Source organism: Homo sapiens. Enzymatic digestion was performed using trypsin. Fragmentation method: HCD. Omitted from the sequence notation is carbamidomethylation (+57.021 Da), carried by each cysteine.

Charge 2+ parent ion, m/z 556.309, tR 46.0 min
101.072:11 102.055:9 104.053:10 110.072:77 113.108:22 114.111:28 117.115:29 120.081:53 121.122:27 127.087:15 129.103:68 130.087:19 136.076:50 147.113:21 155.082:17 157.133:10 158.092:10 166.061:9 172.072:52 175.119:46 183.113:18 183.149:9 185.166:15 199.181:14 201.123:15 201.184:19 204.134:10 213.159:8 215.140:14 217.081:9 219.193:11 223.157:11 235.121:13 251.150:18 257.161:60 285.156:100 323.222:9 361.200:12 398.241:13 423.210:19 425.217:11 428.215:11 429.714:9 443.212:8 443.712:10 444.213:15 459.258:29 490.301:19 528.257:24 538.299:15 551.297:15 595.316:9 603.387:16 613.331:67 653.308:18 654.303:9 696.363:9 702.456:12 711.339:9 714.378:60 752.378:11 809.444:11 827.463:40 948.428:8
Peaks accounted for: 129.103 = y1-H2O | 130.087 = y1-NH3 | 147.113 = y1 | 172.072 = b2 | 204.134 = y2 | 257.161 = a3 | 285.156 = b3 | 398.241 = b4 | 459.258 = y5 | 538.299 = b6-H2O | 595.316 = y7-H2O | 613.331 = y7 | 696.363 = y8-H2O | 714.378 = y8 | 827.463 = y9
Proposed sequence: [Carbamyl]-GAILTGPPGTGK (prob. 0.99)
Mods: carbamylation on the N-terminus; Elemental formula: C48H82N14O16; Calculated mass: 1110.6033 Da; Share of listed intensity explained: 40%; Protein: Mitochondrial inner membrane m-AAA protease component AFG3L2 (AFG3L2, Q9Y4W6); Protein positions: 343-354; Organism: Homo sapiens; Order not shown by the fragments: G1-A2, G6-P7, P8-T10